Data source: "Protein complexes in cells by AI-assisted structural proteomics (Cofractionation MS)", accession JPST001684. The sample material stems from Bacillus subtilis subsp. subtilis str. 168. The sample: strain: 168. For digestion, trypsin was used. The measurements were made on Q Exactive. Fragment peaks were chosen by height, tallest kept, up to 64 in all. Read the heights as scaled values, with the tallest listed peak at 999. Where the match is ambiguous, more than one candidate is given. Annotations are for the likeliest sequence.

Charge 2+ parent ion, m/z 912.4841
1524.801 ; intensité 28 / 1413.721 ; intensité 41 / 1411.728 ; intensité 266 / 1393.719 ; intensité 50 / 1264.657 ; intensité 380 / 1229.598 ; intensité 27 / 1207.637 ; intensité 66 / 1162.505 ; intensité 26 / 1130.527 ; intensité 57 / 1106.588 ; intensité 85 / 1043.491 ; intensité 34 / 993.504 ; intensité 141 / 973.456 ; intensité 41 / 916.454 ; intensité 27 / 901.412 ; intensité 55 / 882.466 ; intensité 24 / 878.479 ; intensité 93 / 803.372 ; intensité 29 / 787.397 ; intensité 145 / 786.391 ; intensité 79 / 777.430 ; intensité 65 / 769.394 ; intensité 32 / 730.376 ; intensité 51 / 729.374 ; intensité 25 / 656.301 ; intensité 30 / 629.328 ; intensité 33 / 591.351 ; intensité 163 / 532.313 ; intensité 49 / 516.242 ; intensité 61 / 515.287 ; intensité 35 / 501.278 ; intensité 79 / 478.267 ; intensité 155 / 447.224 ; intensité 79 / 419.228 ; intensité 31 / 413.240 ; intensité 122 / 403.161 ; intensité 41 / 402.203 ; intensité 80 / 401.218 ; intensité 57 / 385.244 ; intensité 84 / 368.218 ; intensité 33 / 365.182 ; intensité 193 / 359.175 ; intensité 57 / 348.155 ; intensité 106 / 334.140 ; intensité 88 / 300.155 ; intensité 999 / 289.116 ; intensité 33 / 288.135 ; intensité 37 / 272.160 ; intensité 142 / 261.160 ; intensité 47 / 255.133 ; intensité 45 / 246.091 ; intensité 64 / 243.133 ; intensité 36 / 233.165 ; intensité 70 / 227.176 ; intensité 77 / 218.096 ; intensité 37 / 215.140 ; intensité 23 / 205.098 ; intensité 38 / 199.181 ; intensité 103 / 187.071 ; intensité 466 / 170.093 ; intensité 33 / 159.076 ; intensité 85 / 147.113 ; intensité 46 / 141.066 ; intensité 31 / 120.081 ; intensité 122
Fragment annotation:
- 147.113: y1+ +K
- 365.182: y2+ +W(+31.99)
- 478.267: y3+ +I
- 591.351: y4+ +L
- 777.430: y5+ +W
- 878.479: y6+ +T
- 993.504: y7+ +D
- 1106.588: y8+ +I
- 1207.637: y9+ +T
- 1264.657: y10+ +G
- 1411.728: y11+ +F
- 1524.801: y12+ +L
- 187.071: b2+ +GE
- 300.155: b3+ +L
- 413.240: b4+ +L
- 348.155: y2-NH3+
- 1393.719: y11-H2O+
- 159.076: a2+
- 272.160: a3+
- 385.244: a4+
- 199.181: int(LL-CO)
- 205.098: int(FG)
- 215.140: int(TI)
- 227.176: int(LL)
- 233.165: int(LF-CO)
- 243.133: int(EL)
- 261.160: int(LF)
- 288.135: int(TW)
- 401.218: int(TWL)
- 403.161: int(DTW)
- 419.228: int(LFGT)
- 516.242: int(IDTW)
- 120.081: immonium F
Proposed sequence: GELLFGTIDTWLIW(+31.99)K, probability 90%
Modifications: dioxidation on W14
Chemical formula: C88H130N18O24
Error: +1.7 ppm
Bond coverage: 13 of 14
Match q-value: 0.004
Organism: Bacillus subtilis
Observed mass: 1822.954 Da